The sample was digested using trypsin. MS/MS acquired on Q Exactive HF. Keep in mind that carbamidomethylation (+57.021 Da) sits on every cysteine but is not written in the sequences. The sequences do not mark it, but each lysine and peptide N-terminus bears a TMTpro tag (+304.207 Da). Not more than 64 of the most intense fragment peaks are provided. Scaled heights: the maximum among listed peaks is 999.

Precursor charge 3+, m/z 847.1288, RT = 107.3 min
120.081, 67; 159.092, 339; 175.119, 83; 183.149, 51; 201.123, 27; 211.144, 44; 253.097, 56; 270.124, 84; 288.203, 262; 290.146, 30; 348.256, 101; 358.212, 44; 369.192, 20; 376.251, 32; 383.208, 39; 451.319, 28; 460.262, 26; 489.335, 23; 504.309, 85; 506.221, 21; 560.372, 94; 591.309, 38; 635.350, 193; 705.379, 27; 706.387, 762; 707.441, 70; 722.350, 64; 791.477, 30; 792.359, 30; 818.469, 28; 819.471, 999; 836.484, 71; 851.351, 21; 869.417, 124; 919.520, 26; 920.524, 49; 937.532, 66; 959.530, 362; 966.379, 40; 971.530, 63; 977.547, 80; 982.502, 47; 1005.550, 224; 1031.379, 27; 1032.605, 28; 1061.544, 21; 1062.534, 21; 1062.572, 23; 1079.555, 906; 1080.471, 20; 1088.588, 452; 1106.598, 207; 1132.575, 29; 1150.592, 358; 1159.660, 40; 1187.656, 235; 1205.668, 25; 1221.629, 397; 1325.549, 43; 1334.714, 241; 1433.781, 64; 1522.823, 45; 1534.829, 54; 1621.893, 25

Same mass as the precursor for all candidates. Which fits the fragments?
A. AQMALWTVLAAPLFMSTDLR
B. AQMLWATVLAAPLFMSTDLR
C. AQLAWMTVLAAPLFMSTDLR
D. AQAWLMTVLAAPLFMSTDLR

Best fit: A

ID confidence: 99%
Peak assignments: y1 175.119; y2 288.203; y5 591.309; y6 722.350; y7 869.417; y8 982.502; y9 1079.555; y10 1150.592; y11 1221.629; y12 1334.714; y13 1433.781; y14 1534.829; b1 376.251; b2 504.309; b3 635.350; b4 706.387; b5 819.471; b6 1005.550; b7 1106.598; b8 1205.668; y9-H2O 1061.544; y9-NH3 1062.534; y10-H2O 1132.575; b7-H2O 1088.588; b8-H2O 1187.656; a1 348.256; a5 791.477; internal PL-CO 183.149; internal TV 201.123; internal PL 211.144; internal PLF 358.212; imm. F 120.081; imm. W 159.092